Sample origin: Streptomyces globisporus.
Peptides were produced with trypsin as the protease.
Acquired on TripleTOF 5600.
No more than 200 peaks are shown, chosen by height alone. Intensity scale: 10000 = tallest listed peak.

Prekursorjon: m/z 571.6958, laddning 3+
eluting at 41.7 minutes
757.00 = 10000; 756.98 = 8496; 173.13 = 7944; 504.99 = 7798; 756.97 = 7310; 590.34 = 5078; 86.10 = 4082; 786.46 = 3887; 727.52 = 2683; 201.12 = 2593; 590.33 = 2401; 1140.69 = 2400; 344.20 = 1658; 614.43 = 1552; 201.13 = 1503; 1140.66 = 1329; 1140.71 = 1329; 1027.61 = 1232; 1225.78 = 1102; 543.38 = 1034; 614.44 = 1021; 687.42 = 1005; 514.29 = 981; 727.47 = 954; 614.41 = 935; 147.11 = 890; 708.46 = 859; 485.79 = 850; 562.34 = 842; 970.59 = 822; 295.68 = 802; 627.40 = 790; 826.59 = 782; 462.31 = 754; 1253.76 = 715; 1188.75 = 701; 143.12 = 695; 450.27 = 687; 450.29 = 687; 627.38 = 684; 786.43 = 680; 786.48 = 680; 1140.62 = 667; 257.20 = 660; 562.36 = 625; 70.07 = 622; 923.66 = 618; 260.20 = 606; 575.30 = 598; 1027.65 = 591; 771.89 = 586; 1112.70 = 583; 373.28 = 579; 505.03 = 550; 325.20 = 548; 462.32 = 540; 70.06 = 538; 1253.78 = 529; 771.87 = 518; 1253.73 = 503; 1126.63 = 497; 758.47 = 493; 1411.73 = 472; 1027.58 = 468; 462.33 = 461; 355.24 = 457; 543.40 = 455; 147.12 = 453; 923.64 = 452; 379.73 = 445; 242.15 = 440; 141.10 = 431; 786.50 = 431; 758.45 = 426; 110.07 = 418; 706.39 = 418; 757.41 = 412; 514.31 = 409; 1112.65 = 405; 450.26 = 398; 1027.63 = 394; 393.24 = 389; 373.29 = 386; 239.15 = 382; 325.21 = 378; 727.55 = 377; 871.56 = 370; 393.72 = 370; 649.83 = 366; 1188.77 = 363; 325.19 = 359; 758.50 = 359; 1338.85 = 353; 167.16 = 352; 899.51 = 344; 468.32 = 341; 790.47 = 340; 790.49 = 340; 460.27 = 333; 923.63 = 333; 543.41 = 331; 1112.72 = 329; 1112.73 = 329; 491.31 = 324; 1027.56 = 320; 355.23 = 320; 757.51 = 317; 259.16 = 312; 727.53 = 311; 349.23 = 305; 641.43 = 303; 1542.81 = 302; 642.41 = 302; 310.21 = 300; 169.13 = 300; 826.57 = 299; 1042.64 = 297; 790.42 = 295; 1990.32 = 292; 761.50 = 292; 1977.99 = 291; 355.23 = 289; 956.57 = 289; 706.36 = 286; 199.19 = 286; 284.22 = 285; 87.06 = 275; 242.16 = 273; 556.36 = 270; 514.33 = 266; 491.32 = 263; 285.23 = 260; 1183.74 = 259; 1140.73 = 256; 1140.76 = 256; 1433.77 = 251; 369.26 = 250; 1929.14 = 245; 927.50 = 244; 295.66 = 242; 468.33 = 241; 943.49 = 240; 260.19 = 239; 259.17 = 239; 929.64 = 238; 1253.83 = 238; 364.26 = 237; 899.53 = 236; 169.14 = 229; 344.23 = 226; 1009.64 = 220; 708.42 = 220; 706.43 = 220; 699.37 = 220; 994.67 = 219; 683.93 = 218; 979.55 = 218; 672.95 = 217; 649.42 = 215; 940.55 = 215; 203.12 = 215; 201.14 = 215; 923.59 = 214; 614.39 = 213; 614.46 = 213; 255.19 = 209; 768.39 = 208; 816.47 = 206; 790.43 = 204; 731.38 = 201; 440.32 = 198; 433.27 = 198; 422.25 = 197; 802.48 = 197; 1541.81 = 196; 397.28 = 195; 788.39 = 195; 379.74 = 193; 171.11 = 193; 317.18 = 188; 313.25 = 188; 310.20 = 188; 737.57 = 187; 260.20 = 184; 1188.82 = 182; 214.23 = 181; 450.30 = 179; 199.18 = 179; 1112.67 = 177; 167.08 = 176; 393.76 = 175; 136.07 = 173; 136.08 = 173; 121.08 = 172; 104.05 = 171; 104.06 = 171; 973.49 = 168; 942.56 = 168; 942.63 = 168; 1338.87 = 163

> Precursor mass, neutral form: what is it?
The expression (m/z − 1.00728) × 3 evaluates to 1712.066 Da.

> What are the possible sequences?
SLPARPPAPVLAGLLLK (prob. 99%)

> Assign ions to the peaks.
Imm-P 70.06, Imm-L/I 86.10, y1 147.11, a2 173.13, b2 201.12, int(LAG) 242.15, y2 260.20, int(PVL) 310.21, int(LAGL) 355.23, y7++ 364.26, y3 373.28, int(PARP) 422.25, y9++ 462.32, y15+++ 504.99, y5 543.38, int(PARPPA) 590.34, y6 614.43, y14++ 708.46, y7 727.52, y15++ 756.98, b8 790.47, y8 826.59, y9 923.63, y10 994.67, y12 1188.77